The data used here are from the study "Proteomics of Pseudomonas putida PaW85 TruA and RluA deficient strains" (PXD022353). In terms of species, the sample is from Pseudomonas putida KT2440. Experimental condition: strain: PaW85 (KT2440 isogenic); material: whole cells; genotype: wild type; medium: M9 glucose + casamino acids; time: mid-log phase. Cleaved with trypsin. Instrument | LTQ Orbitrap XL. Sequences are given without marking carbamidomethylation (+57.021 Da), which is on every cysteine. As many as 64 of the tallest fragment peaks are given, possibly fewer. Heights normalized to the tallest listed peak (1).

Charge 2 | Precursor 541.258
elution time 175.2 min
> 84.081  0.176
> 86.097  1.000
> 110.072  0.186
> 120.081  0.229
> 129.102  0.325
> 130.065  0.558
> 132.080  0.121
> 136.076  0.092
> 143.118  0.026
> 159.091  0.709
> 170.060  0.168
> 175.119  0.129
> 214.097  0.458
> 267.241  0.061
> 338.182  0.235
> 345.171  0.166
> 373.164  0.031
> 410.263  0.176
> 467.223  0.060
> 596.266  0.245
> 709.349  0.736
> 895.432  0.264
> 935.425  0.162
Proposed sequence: WWLEEYR - 0.75 or WWIEEYR - 0.25
The I/L forms fit the peaks equally well.
Ions assigned (best match): 86.097: imm(L/I); 136.076: imm(Y); 159.091: imm(W); 175.119: y1; 338.182: y2; 345.171: a2; 373.164: b2; 467.223: y3; 596.266: y4; 709.349: y5; 895.432: y6